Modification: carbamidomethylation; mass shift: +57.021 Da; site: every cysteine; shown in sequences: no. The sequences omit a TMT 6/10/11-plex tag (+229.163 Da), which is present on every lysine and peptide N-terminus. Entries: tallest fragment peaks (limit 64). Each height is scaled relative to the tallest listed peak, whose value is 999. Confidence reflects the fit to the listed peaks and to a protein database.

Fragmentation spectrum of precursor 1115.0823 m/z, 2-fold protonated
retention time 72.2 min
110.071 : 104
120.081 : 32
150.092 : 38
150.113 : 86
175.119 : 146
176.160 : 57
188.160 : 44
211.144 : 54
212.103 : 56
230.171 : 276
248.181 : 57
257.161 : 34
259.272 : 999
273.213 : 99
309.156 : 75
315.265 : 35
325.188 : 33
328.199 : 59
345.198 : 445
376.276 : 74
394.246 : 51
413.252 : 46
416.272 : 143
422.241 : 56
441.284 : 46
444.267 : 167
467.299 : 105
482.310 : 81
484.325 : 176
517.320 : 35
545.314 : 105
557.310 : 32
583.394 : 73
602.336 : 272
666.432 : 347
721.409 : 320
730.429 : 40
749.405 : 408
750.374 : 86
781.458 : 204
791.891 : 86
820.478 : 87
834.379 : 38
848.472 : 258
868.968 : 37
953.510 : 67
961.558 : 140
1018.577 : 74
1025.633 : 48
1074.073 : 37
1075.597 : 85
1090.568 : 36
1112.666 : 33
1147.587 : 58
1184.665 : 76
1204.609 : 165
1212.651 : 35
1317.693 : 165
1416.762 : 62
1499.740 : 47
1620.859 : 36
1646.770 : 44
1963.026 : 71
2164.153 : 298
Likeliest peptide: DVTGFVLGGHGDDM(ox)VPLVR (very strong)
PTMs: oxidation on M14
Theoretical neutral mass: 2228.1462 Da
Explained intensity: 65%
Bond coverage: 14 of 18
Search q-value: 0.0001
Taxon: Bacillus subtilis
Stretches of unproven order: G11-D13, P16-V18
Fragment assignments:
Imm-H 110.071
Imm-F 120.081
y1 175.119
intact tag 230.171
y2-NH3 257.161
b1 345.198
a2 416.272
b2 444.267
y4-NH3 467.299
y4 484.325
a3 517.320
b3 545.314
y5 583.394
b4 602.336
y6-CH4SO 666.432
a5 721.409
y6 730.429
b5 749.405
b13++ 750.374
y7-CH4SO 781.458
a6 820.478
b6 848.472
y9-CH4SO 953.510
b7 961.558
b8 1018.577
b9 1075.597
y10-CH4SO 1090.568
y11-CH4SO 1147.587
a10 1184.665
y12-CH4SO 1204.609
b10 1212.651
y13-CH4SO 1317.693
y14-CH4SO 1416.762
b13 1499.740
y16-CH4SO 1620.859
b14 1646.770

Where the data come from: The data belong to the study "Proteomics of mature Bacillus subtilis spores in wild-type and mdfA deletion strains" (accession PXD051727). The sample derives from Bacillus subtilis PY79. Sample details: strain: PY79; material: mature spores; extract: high pH reversed-phase peptide fraction; fraction: 4. The sample was digested using trypsin. The mass spectrometer used for acquisition was Orbitrap Fusion.